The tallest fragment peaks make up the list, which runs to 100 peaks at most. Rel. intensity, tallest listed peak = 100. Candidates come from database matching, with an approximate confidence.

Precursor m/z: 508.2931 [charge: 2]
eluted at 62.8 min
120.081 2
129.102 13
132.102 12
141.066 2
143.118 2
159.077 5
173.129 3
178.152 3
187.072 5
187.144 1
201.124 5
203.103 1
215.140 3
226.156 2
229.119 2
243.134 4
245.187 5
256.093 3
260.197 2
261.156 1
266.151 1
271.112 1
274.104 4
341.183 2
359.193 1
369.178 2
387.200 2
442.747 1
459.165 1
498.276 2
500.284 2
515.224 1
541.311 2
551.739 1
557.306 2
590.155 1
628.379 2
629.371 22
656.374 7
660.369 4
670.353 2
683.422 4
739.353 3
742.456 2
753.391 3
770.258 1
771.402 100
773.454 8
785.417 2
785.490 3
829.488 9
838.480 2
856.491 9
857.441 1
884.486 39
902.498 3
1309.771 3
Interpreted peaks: 771.402 (b7) | 884.486 (b8) | 132.102 (y1) | 856.491 (a8) | 656.374 (b6) | 245.187 (y2) | 201.124 (DL-CO internal) | 785.490 (y7) | 753.391 (b7-H2O) | 229.119 (DL internal) | 387.200 (b3) | 500.284 (b4) | 557.306 (b5) | 628.379 (a6) | 203.103 (a2) | 442.747 (b8++)
Candidate peptides:
1) TERIGVDLI: 0.99
Calculated mass: 1014.5710 Da; Matched intensity: 59%; Source protein: Eukaryotic translation initiation factor 3 subunit F (EIF3F, O00303); Position in protein: 244-252

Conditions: Source species: Homo sapiens. Sample details: strain: ECN90 beta-cell line; material: pancreatic beta cells; treatment: interferon-alpha; fraction: odd HPLC fractions pool. The peptides were measured without protease digestion. The mass spectrometer used for acquisition was Q Exactive HF.